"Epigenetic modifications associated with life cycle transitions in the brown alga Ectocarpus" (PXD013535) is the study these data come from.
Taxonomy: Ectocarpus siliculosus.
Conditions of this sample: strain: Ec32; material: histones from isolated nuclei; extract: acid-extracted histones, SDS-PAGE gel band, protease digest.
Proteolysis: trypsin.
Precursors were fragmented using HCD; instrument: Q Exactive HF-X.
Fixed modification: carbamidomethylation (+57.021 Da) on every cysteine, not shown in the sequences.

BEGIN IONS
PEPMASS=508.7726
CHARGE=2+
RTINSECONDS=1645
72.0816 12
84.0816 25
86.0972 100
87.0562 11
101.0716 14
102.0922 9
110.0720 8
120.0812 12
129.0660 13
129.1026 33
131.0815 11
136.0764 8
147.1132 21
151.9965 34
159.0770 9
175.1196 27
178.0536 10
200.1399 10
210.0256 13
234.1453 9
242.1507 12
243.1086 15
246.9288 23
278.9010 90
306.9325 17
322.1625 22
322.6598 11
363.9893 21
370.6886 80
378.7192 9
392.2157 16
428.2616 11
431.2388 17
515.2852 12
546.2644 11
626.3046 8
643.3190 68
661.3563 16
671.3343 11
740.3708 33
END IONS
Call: GANIQEVASK (prob. 99%)
Elemental formula: C42H73N13O16; Monoisotopic mass: 1015.5298 Da; Error: +0.8 ppm; Intensity explained: 32%; Bond coverage: 5 of 9; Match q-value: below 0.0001; Organism: Ectocarpus siliculosus
Ions assigned: y1 = 147.1132, y2 = 234.1453, y6 = 661.3563, b2 = 129.0660, b3 = 243.1086, y1-18 = 129.1026, y5-18 = 515.2852, y7-18^2 = 378.7192, a2 = 101.0716, immonium V = 72.0816, immonium K-17 = 84.0816, immonium L/I = 86.0972, immonium N = 87.0562